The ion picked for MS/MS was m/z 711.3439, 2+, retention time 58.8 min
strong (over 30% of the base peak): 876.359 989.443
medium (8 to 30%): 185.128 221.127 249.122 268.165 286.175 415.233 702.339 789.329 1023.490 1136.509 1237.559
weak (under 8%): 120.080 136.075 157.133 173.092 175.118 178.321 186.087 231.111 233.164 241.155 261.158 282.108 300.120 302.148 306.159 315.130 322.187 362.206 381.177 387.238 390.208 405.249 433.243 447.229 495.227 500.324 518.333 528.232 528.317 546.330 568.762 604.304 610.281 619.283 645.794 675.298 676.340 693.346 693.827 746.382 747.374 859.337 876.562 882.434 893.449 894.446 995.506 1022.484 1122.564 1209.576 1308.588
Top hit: LATFISNC(+125.05)GGGTR
Estimated confidence: 0.99
Molecular formula: C60H96N18O20S | Share of listed intensity explained: 77% | Bond coverage: 9 of 12 | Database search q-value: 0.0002 | Precursor neutral mass: 1420.673 Da
Matched peaks: {"876.359": "y8", "989.443": "y9", "1136.509": "y10", "1237.559": "y11", "789.329": "y7", "185.128": "b2", "702.339": "parent-H2O 2+", "415.233": "b4-H2O", "286.175": "b3", "221.127": "internal-TF-CO", "249.122": "internal-TF", "268.165": "b3-H2O", "433.243": "b4", "447.229": "y5", "610.281": "y11-H2O 2+", "157.133": "a2", "120.080": "imm(F)", "518.333": "a5", "405.249": "a4", "175.118": "y1", "1308.588": "y12", "619.283": "y11 2+", "362.206": "internal-TFI", "233.164": "internal-FI-CO", "495.227": "y9 2+", "568.762": "y10 2+", "528.317": "b5-H2O", "261.158": "internal-FI", "859.337": "y8-NH3", "645.794": "y12-H2O 2+", "546.330": "b5", "231.111": "internal-TF-H2O", "173.092": "internal-AT", "390.208": "y4"}

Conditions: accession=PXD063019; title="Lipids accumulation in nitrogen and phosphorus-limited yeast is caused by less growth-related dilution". Species in the dataset: Yarrowia lipolytica and Rhodotorula toruloides. Conditions of this sample: strain: IFO0880; material: cells; method: label-free data-dependent acquisition, Orbitrap Fusion Lumos. The protein sample was treated with trypsin for digestion. These are HCD spectra.